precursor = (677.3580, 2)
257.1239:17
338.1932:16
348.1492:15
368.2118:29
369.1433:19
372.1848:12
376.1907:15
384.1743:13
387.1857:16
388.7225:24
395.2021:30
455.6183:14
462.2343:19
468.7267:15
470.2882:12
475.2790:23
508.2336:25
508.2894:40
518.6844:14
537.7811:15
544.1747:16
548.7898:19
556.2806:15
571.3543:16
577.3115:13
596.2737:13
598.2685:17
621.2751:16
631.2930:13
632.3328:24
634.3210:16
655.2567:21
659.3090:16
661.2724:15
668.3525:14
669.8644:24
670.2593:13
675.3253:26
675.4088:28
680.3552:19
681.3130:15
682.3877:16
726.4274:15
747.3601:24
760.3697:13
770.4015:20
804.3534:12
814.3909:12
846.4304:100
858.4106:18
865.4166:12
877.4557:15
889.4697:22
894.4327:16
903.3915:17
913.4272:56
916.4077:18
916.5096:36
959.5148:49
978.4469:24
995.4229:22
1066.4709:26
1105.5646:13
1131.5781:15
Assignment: GSLHLVDLAGSER 90%
Formula: C57H96N18O20
Theoretical neutral mass: 1352.7048 Da
Precursor error: -2.5 ppm
Share of listed intensity explained: 23%
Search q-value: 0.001
Neutral mass: 1352.701 Da
Order not shown by the fragments: G1-L3, L8-R13
Matched peaks:
257.1239:17 [none]
338.1932:16 [none]
348.1492:15 [none]
368.2118:29 [none]
369.1433:19 [none]
372.1848:12 [none]
376.1907:15 [none]
384.1743:13 [none]
387.1857:16 [none]
388.7225:24 [none]
395.2021:30 [b4+]
455.6183:14 [none]
462.2343:19 [none]
468.7267:15 [none]
470.2882:12 [none]
475.2790:23 [none]
508.2336:25 [none]
508.2894:40 [b5+]
518.6844:14 [none]
537.7811:15 [none]
544.1747:16 [none]
548.7898:19 [y10++]
556.2806:15 [none]
571.3543:16 [none]
577.3115:13 [none]
596.2737:13 [none]
598.2685:17 [none]
621.2751:16 [none]
631.2930:13 [none]
632.3328:24 [y6+]
634.3210:16 [none]
655.2567:21 [none]
659.3090:16 [none]
661.2724:15 [none]
668.3525:14 [parent-H2O++]
669.8644:24 [none]
670.2593:13 [none]
675.3253:26 [none]
675.4088:28 [none]
680.3552:19 [none]
681.3130:15 [none]
682.3877:16 [none]
726.4274:15 [none]
747.3601:24 [y7+]
760.3697:13 [none]
770.4015:20 [none]
804.3534:12 [none]
814.3909:12 [none]
846.4304:100 [y8+]
858.4106:18 [none]
865.4166:12 [none]
877.4557:15 [none]
889.4697:22 [none]
894.4327:16 [none]
903.3915:17 [none]
913.4272:56 [none]
916.4077:18 [none]
916.5096:36 [none]
959.5148:49 [y9+]
978.4469:24 [none]
995.4229:22 [none]
1066.4709:26 [none]
1105.5646:13 [none]
1131.5781:15 [none]

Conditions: Derived from Arabidopsis thaliana. Sample details: extract: IgG bead affinity purification, in-gel tryptic digest. The sample was digested using trypsin. MS/MS acquired on maXis.